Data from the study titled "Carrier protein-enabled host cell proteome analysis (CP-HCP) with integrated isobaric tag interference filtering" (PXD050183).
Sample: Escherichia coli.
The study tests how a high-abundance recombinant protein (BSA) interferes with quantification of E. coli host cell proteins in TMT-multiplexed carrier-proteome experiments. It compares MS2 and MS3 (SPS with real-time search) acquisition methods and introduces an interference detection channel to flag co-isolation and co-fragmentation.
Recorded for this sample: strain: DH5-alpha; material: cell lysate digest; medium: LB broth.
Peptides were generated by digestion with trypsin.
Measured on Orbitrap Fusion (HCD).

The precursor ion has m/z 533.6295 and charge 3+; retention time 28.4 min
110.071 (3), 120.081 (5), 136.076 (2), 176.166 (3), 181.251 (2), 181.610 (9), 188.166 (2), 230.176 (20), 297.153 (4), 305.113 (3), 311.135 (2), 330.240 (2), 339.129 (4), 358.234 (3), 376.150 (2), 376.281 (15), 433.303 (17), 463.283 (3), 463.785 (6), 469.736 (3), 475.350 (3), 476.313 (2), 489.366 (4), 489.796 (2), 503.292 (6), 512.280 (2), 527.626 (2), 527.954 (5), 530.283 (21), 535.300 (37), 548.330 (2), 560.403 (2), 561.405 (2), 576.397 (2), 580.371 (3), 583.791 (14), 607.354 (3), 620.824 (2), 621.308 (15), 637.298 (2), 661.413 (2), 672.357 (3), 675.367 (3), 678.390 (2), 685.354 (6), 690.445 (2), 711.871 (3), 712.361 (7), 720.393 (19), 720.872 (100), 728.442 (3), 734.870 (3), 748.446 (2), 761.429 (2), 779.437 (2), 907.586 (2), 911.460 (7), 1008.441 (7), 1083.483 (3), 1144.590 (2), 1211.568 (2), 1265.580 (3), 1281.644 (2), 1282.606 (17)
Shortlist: unidentified
Neutral mass: 1597.867 Da